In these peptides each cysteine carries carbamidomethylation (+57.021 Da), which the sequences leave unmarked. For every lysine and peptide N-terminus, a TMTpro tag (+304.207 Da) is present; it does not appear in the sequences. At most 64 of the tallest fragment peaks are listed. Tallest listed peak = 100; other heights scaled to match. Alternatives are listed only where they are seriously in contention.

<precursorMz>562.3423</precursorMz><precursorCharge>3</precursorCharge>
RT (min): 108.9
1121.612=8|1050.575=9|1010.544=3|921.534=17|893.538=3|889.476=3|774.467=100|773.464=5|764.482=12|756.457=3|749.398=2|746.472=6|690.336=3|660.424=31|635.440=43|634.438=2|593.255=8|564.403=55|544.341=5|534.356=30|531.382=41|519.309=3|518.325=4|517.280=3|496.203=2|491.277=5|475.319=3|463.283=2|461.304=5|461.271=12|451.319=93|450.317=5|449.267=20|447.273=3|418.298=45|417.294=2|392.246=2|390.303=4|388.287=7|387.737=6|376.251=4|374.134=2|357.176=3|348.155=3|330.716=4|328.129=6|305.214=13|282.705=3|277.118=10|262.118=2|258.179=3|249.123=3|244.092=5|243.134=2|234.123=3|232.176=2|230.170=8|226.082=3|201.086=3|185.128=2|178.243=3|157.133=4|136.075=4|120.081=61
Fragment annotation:
mz,ion
451.319,y1
564.403,y2
282.705,y2++
635.440,y3
764.482,y4
418.298,b1
531.382,b2
660.424,b3
774.467,b4
921.534,b5
1050.575,b6
1121.612,b7
746.472,y4-H2O
893.538,y5-H2O
447.273,y5-H2O++
756.457,b4-H2O
390.303,a1
157.133,AL-CO internal
185.128,AL internal
201.086,EA internal
226.082,EN-H2O internal
234.123,NF-CO internal
243.134,IE internal
244.092,EN internal
249.123,FE-CO internal
262.118,NF internal
277.118,FE internal
348.155,FEA internal
357.176,IEN internal
120.081,immonium F
305.214,cleaved tag
Best match: IIENFEALK, 99%
Chemical formula: C66[13C]14H131N13[15N]4O21
Precursor mass error: -0.3 ppm
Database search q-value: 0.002
Protein match: RNA-binding protein 26 (RBM26, Q5T8P6)
Taxon: Homo sapiens
Specificity: one end was not made by the enzyme
Order not fixed by the main ion series: none

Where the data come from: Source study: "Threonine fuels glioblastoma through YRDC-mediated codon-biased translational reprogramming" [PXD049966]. The sample was obtained from Homo sapiens. The study asks how threonine and the tRNA t6A-modifying enzyme YRDC support elevated translation in glioblastoma stem cells. Proteomes of patient-derived glioblastoma stem cells grown in control or threonine-altered medium were compared using multiplexed TMTpro labelling. Conditions of this sample: strain: GSC456; material: glioblastoma stem cells; health: glioblastoma; fraction: 04. The digesting enzyme was trypsin. The instrument in this experiment was Orbitrap Fusion Lumos; ions were fragmented by HCD.